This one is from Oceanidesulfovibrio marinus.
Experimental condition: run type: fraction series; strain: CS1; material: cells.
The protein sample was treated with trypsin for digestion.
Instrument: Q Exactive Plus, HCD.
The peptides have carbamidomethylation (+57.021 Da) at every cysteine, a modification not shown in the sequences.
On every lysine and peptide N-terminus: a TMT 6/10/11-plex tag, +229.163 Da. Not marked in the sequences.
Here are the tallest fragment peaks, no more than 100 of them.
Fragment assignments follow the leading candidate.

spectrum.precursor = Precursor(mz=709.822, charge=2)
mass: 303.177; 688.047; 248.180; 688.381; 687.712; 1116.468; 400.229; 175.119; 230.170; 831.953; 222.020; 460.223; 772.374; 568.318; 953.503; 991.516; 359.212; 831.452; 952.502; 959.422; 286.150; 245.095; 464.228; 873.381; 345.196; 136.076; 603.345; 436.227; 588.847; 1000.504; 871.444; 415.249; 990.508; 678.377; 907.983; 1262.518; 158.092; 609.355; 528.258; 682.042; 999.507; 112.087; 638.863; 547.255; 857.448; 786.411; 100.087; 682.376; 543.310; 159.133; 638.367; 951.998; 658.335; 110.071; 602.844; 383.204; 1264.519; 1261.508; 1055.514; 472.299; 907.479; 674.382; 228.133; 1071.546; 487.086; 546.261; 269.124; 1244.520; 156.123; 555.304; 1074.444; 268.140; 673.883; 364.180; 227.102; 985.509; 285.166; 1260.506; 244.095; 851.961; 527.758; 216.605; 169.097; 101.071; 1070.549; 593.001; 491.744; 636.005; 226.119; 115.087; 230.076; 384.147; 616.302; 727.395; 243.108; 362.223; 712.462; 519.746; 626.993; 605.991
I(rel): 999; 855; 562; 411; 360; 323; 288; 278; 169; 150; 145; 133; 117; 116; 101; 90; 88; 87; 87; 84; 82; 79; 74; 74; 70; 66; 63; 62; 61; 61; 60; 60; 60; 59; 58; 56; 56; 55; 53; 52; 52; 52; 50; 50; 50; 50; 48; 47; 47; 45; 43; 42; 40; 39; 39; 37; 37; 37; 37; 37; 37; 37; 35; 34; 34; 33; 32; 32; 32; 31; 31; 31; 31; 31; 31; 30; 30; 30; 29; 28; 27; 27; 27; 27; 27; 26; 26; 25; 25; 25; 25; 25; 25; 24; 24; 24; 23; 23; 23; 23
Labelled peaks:
101.071,imm(Q)
112.087,imm(R-NH3)
136.076,imm(Y)
158.092,y1-NH3
175.119,y1
230.170,cleaved tag
285.166,y2-H2O
286.150,y2-NH3
303.177,y2
345.196,b1
460.223,b2
546.261,y4
547.255,b3
873.381,b5
959.422,y7
1074.444,y8
1116.468,b7
1244.520,b8
Candidate: DDSYYQDQR (prob. 0.98)
Modifications: only the fixed ones
Calculated monoisotopic mass: 1417.6313 Da
Matched intensity: 30%
Cleavages seen: 6 of 8
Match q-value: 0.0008